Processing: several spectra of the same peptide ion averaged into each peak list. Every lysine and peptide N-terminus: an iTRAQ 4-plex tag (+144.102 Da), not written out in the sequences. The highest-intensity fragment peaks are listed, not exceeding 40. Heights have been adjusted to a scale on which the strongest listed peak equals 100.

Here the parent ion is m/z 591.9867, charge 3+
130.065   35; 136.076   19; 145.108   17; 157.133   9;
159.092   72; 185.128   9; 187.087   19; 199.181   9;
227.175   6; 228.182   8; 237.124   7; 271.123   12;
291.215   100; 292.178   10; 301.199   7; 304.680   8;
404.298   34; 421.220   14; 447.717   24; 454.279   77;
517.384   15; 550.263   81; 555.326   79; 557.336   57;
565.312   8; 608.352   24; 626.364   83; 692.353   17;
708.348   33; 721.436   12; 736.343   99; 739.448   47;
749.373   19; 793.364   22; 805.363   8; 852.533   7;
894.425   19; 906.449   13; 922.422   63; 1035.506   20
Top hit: FEEWWIIATYK
Reliability: 99%
Elemental formula: C83[13C]6H124N16[15N]2O20
Explained intensity: 75%
Bonds covered: 10 of 10
Residues the ladder does not order: none
Annotated peaks:
136.08  imm(Y)
145.11  whole tag
157.13  int IA-CO
159.09  imm(W)
185.13  int IA
199.18  int II-CO
227.18  int II
291.22  y1
292.18  b1
304.68  y4-H2O^2+
421.22  b2
454.28  y2
550.26  b3
555.33  y3
608.35  y4-H2O
626.36  y4
708.35  a4
721.44  y5-H2O
736.34  b4
739.45  y5
852.53  y6
894.43  a5
922.42  b5
1035.51  b6

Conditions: Species sampled: Plasmodium falciparum. The experiment used HCD for fragmentation.